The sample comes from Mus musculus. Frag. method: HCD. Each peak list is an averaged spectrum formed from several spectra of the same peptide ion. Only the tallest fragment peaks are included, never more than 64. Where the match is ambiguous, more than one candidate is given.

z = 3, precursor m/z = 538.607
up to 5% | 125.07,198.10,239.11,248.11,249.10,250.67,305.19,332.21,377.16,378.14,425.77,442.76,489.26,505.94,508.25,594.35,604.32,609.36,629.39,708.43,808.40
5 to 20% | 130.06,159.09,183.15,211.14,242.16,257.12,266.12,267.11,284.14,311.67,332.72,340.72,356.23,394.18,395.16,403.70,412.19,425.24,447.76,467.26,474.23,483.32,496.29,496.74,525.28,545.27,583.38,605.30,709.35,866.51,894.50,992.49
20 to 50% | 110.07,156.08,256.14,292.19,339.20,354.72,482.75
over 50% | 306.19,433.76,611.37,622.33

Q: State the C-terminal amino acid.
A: Histidine, written H.

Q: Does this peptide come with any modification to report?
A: Yes (an iTRAQ 4-plex tag on the N-terminus and phosphorylation on S3).

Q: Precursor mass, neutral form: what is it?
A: It is 1612.799 Da, since (m/z − 1.00728) × 3 gives that value.

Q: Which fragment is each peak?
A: y1 +H at 156.08; y2 +Q at 284.14; y3 +Q at 412.19; y4 +L at 525.28; y5 +P at 622.33; y5(2+) at 311.67; y6 +W at 808.40; b4 at 709.35; b5(2+) +P at 403.70; b6 +W at 992.49; b6(2+) at 496.74; b7(2+) +P at 545.27; y2-H2O at 266.12; y2-NH3 at 267.11; y3-H2O at 394.18; y3-NH3 at 395.16; y4-NH3 at 508.25; y5-NH3 at 605.30; b3-H3PO4 at 483.32; b3-H3PO4(2+) at 242.16; b4-H3PO4 at 611.37; b4-H3PO4(2+) at 306.19; b5-H3PO4 at 708.43; b5-H3PO4(2+) at 354.72; b6-H3PO4 at 894.50; b6-H3PO4(2+) at 447.76; b7-H3PO4(2+) at 496.29; precursor-H3PO4(3+) at 505.94; internal PL-CO at 183.15; internal PL at 211.14; internal QQ at 257.12; internal PLQ at 339.20; internal PLQQ at 467.26; immonium H at 110.07; immonium W at 159.09

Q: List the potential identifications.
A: (itraq4)-RLS(ph)QPWPLQQH 99%

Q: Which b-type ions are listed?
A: b4, b5, b6 and b7.

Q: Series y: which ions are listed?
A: y1, y2, y3, y4, y5 and y6.

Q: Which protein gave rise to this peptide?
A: Latent-transforming growth factor beta-binding protein 2 (Ltbp2, O08999), residues 268 to 278.

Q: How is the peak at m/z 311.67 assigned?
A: What appears at m/z 311.67 is y5(2+), namely the last 5 residues (PLQQH), charge 2+.